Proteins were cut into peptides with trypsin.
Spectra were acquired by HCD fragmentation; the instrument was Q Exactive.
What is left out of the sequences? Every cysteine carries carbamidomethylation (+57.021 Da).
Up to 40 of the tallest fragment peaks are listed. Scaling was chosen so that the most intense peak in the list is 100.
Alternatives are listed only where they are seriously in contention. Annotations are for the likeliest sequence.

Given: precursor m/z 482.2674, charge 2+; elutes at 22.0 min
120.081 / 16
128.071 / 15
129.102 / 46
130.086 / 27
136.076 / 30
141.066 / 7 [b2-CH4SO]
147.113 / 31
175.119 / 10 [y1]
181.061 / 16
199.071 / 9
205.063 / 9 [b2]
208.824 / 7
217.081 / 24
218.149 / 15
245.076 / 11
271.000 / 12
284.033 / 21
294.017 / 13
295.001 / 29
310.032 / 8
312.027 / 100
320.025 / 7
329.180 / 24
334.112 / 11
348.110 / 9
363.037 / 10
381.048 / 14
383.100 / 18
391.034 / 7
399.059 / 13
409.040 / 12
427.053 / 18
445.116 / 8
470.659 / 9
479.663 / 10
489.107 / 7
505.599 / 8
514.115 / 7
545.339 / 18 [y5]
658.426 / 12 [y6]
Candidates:
1. M(ox)GTITAVVR | fairly confident
Elemental formula: C40H74N12O13S; Calculated monoisotopic mass: 962.5219 Da; Precursor mass error: -1.7 ppm; Explained intensity: 8%; Order not shown by the fragments: M1-G2, T5-V8